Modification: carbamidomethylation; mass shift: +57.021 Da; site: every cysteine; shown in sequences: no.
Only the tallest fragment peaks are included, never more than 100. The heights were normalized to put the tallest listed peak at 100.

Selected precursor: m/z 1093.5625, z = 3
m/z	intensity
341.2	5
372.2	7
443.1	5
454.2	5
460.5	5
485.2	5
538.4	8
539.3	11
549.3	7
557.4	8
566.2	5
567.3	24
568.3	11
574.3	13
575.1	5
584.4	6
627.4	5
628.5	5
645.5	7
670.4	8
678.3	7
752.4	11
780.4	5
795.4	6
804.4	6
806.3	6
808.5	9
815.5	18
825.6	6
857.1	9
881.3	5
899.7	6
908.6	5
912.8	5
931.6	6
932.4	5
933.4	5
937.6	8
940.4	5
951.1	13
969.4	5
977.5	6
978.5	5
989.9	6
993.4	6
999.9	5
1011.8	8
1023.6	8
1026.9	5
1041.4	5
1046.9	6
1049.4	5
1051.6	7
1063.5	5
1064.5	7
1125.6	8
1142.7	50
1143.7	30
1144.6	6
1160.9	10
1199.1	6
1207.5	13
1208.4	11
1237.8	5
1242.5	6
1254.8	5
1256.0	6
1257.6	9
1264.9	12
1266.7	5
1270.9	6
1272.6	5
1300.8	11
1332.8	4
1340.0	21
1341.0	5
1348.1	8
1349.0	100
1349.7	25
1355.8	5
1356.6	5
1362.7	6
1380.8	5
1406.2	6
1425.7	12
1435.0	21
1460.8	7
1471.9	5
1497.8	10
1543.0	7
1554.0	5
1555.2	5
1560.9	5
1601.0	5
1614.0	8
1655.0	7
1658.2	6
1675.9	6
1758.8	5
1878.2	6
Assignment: VLVTGNPANTN[+0.9840]ALIAATNATDIPN[+0.9840]DHFAALTR (confidence 40%) / VLVTGNPANTNALIAATN[+0.9840]ATDIPN[+0.9840]DHFAALTR (confidence 35%) / VLVTGNPAN[+0.9840]TNALIAATNATDIPN[+0.9840]DHFAALTR (confidence 10%)
The doubt is over which residue is modified.
Precursor neutral mass: 3277.666 Da
Peak labels for the leading candidate:
ion	m/z
y4	460.5
b6-NH3	567.3
b6-NH3 isotope	568.3
b6	584.4
b8	752.4
y7	815.5
b11-H2O	1064.5
y10	1142.7
y10 isotope	1143.7
y23++	1207.5
b13	1266.7
y26++	1348.1
y13	1471.9
y14	1543.0

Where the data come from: Sample origin: Cutibacterium granulosum DSM 20700. The peptides result from digestion with trypsin. The mass spectrometer used was Orbitrap Fusion Lumos, with CID as the fragmentation method. MS2 resolution: low (0.5 m/z tolerance).